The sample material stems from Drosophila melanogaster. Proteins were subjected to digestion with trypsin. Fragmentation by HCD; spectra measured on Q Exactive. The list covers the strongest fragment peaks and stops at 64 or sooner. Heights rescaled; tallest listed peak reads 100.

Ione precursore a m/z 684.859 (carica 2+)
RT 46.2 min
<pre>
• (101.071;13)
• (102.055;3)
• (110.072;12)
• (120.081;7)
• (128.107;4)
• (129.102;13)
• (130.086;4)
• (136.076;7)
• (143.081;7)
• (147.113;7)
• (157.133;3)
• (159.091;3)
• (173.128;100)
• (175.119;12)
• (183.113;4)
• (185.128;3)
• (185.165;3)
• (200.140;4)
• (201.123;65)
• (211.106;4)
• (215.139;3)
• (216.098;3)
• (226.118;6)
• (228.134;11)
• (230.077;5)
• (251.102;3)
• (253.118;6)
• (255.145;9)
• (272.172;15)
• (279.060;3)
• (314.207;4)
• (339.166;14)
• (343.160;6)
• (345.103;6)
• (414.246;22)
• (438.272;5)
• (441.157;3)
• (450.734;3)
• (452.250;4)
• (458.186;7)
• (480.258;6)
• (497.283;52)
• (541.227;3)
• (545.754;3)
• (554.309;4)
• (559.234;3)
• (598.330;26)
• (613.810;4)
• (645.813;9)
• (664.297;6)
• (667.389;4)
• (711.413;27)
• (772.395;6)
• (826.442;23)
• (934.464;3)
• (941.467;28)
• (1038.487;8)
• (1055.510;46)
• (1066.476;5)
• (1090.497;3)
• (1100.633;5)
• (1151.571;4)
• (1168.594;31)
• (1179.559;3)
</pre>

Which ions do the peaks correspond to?
175.12: y1, 272.17: y2, 497.28: y4, 598.33: y5, 711.41: y6, 826.44: y7, 941.47: y8, 1055.51: y9, 1168.59: y10, 201.12: b2, 314.21: b3, 255.15: y2-17, 480.26: y4-17, 1038.49: y9-17, 1151.57: y10-17, 183.11: b2-18, 173.13: a2, 200.14: internal-IN-28, 215.14: internal-LT, 226.12: internal-PQ, 228.13: internal-IN, 230.08: internal-ND, 343.16: internal-IND, 345.10: internal-NDD, 458.19: internal-INDD, 101.07: Q immonium

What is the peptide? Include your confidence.
TVINDDLTPQPR
Certainty: high

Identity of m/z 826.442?
You are looking at y7 at m/z 826.442, which corresponds to the last 7 residues (DLTPQPR), charge 1+.

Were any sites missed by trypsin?
None present.